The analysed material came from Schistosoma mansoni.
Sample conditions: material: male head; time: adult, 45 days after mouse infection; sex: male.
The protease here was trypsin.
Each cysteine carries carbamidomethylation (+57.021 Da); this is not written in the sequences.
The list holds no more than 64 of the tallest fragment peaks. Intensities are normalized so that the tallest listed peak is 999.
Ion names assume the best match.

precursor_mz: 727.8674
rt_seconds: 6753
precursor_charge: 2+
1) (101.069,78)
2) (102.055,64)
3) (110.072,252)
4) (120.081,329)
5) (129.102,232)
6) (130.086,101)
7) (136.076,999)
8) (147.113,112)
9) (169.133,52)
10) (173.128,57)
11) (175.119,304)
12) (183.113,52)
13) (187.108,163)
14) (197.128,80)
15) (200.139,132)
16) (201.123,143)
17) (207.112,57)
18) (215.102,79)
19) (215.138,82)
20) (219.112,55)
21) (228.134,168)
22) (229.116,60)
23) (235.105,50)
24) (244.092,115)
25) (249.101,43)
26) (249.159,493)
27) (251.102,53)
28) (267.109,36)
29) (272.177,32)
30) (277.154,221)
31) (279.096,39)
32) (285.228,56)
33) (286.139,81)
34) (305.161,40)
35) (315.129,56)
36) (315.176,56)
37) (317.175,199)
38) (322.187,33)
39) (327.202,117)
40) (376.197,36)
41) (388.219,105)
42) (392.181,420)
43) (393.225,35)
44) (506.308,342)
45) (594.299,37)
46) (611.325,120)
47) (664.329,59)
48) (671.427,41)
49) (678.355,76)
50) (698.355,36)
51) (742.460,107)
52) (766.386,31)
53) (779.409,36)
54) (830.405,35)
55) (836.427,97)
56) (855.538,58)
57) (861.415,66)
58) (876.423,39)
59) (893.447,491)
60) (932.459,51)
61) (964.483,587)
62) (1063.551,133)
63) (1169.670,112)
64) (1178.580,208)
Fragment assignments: 175.119 is y(1)+, 322.187 is y(2)+, 393.225 is y(3)+, 506.308 is y(4)+, 678.355 is y(6)+, 779.409 is y(7)+, 836.427 is y(8)+, 893.447 is y(9)+, 964.483 is y(10)+, 1063.551 is y(11)+, 1178.580 is y(12)+, 277.154 is b(2)+, 392.181 is b(3)+, 305.161 is y(2)-NH3+, 376.197 is y(3)-NH3+, 876.423 is y(9)-NH3+, 249.159 is a(2)+, 187.108 is int(DV-CO), 201.123 is int(LD-CO), 215.102 is int(DV), 219.112 is int(AF), 228.134 is int(VAG), 229.116 is int(LD), 286.139 is int(DVA), 120.081 is F immonium, 136.076 is Y immonium
Suggested sequence: YLDVAGGTGDIAFR
Confidence in the match: very strong
Lower-ranked matches: none
Mods: none
Formula: C65H99N17O21
Monoisotopic mass: 1453.7201 Da
Precursor mass error: +0.1 ppm
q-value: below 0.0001
Measured neutral mass: 1453.720 Da
Stretches of unproven order: Y1-L2, G9-D10